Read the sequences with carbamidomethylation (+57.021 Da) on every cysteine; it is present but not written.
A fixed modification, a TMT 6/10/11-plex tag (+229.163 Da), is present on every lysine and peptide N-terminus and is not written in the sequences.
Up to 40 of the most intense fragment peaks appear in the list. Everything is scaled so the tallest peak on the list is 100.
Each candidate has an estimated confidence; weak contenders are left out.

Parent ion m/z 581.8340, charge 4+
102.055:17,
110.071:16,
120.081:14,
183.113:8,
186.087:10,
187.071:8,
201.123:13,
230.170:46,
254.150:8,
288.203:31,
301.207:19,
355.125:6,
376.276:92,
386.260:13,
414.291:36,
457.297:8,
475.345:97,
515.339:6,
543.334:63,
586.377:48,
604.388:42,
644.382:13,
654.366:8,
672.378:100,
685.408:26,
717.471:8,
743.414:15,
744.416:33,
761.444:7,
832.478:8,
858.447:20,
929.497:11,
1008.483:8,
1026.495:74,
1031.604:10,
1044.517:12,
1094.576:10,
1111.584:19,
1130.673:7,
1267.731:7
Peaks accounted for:
230.17 intact tag
288.20 y2
685.41 b4
110.07 Imm-H
120.08 Imm-F
1031.60 y7
832.48 b5
457.30 b2
1267.73 y9
1130.67 y8
Top hit: NILDFPQHVSPSKDIR
Match confidence: good
Modifications: only the fixed ones; Molecular formula: C99[13C]8H172N26[15N]2O29; Error: +0.6 ppm; Share of listed intensity explained: 17%; Cleavages seen: 7 of 15; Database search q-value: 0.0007; Protein's organism: Homo sapiens; Stretches of unproven order: N1-I2, L3-D4, P6-Q7, S10-D14, I15-R16

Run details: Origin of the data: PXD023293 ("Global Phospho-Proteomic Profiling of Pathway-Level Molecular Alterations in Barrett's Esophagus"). The specimen is from Homo sapiens. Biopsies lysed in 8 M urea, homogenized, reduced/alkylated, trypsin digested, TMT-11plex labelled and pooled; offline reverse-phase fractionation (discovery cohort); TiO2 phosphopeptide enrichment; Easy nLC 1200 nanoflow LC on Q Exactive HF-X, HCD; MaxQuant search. Experimental condition: material: esophageal biopsy; multiplexed: Barrett's esophagus, paired adjacent normal and non-Barrett's control biopsies. The proteins had been digested by trypsin. Recorded on Q Exactive HF-X. These are deconvoluted peaks, so an ion of higher charge, the precursor included, can appear at its 1+ m/z.